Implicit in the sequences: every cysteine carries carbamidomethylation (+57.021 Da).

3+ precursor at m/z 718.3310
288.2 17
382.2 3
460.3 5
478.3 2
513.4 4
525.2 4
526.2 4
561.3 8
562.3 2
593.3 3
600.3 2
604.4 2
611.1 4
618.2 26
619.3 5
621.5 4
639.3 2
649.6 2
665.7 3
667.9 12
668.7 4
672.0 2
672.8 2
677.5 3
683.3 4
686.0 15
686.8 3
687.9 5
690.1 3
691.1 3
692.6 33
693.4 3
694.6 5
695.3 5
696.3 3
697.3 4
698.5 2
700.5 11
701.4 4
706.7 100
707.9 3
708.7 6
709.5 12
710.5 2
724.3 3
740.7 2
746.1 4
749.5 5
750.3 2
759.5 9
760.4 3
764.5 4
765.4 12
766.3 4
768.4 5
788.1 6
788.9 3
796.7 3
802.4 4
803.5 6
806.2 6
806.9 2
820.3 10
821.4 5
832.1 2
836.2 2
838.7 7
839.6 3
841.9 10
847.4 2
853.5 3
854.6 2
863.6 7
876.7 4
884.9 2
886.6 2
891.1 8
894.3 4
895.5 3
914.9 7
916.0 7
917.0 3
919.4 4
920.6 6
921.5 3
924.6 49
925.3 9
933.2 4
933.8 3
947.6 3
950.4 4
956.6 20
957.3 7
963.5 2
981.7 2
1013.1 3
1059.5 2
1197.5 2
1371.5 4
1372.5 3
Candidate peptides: {"QLADDIYHSSEEFGTGDIR": "firm"}
Monoisotopic mass: 2151.9709 Da; Precursor mass error: +0.1 ppm; Cleavages seen: 9 of 18; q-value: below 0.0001; Source protein: MYND-type domain-containing protein (CGI_10014058, K1PK64); Position in protein: 193-211
Fragment matches: 288.2 [y2], 460.3 [y4], 561.3 [y5], 618.2 [y6], 765.4 [y7], 1197.5 [y11], 667.9 [y12^2], 749.5 [y13^2], 1013.1 [y18^2], 847.4 [b15^2], 600.3 [y6-H2O], 639.3 [b6-NH3], 802.4 [b7-NH3], 686.0 [b12-H2O^2], 759.5 [b13-H2O^2], 924.6 [b17-H2O^2], 956.6 [y17^2 or b8], 562.3 [y5 iso1], 619.3 [y6 iso1], 766.3 [y7 iso1]

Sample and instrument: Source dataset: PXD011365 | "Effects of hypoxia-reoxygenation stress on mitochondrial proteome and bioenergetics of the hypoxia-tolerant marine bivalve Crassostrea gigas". Sample from Magallana gigas. Conditions of this sample: material: gill mitochondria; extract: phosphoprotein-enriched mitochondrial proteins. The proteins had been digested by trypsin. The fragment scans are low resolution (about ±0.5 m/z).